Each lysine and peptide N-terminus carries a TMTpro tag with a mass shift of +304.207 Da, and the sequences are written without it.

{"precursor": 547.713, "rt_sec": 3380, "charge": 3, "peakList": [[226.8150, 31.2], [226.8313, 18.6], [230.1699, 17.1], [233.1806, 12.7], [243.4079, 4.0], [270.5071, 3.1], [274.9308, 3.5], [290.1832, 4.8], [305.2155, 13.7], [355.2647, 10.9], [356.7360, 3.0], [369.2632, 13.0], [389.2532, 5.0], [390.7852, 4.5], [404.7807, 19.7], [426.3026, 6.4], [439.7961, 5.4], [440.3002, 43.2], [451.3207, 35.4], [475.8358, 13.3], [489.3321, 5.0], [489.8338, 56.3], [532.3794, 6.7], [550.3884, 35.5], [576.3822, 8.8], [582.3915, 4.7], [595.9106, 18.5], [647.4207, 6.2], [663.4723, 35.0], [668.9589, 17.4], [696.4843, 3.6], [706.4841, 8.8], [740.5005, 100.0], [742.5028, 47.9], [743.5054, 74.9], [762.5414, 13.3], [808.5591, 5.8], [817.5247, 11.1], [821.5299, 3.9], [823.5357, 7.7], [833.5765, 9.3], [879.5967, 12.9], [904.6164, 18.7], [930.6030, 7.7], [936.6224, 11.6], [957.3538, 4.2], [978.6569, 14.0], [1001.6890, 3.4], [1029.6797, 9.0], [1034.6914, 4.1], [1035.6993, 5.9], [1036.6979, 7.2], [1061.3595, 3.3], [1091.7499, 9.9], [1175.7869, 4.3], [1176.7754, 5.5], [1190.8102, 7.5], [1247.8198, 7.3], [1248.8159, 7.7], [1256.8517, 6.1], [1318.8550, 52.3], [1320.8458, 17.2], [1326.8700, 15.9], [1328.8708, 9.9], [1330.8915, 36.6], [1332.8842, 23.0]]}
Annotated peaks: y1 +K = 451.3207, y2 +V = 550.3884, y3 +L = 663.4723, y4 +V = 762.5414, y5 +A = 833.5765, y6 +A = 904.6164, b1(2+) +K = 369.2632, b2 +A = 808.5591, b2(2+) = 404.7807, b3 +A = 879.5967, b3(2+) = 440.3002, b4 +V = 978.6569, b4(2+) = 489.8338, b5 +L = 1091.7499, b6 +V = 1190.8102, b6(2+) = 595.9106, y2-H2O = 532.3794, intact tag = 305.2155
Call: KAAVLVK, 99%
Modifications: only the fixed ones
Chemical formula: C58[13C]21H140N12[15N]6O17
Theoretical neutral mass: 1640.1170 Da
Bond coverage: 6 of 6
Precursor neutral mass: 1640.117 Da

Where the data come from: For digestion, trypsin was used. Spectrometer: Orbitrap Fusion Lumos.